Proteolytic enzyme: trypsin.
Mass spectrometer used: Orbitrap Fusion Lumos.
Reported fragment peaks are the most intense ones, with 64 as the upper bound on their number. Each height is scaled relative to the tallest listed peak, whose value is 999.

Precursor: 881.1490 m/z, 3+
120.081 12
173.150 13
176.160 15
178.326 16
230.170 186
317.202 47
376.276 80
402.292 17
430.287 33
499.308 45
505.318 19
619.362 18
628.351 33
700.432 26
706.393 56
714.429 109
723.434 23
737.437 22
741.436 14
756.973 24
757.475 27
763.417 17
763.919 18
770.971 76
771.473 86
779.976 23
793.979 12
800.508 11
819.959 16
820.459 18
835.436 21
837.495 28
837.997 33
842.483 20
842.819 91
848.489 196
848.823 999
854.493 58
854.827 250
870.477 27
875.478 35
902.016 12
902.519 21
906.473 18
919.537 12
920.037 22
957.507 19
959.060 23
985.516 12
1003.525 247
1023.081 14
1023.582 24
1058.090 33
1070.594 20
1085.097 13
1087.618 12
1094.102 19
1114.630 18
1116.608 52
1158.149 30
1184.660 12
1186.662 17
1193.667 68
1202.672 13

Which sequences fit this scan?
1. [+229.1629]-SLS[+79.9663]ELESLK[+229.1629]LPAESNEK[+229.1629] (0.99)

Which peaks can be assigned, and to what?
cleaved tag (230.170), b1 (317.202), y1 (376.276), a2 (402.292), b2 (430.287), b3-H3PO4 (499.308), y2 (505.318), y3 (619.362), b4-H3PO4 (628.351), y4 (706.393), b9-H3PO4++ (714.429), y9++ (737.437), b5-H3PO4 (741.436), b9++ (763.417), b9++ M+1 (763.919), b10-H3PO4++ (770.971), b10-H3PO4++ M+1 (771.473), y10++ (793.979), b10++ (819.959), b10++ M+1 (820.459), y5 (835.436), y11++ (837.495), y11++ M+1 (837.997), prec-H3PO4+++ (848.489), b6-H3PO4 (870.477), prec-NH3+++ (875.478), y12++ (902.016), y12++ M+1 (902.519), y6 (906.473), b13-H3PO4++ (919.537), b13-H3PO4++ M+1 (920.037), b7-H3PO4 (957.507), y7-H2O (985.516), y7 (1003.525), y14++ (1023.081), y14++ M+1 (1023.582), b8-H3PO4 (1070.594), y8 (1116.608)

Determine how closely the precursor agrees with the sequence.
Error +0.8 ppm vs. calculated m/z 881.1483.

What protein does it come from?
Oxysterol-binding protein 1 (Osbp, Q3B7Z2), residues 236 to 252.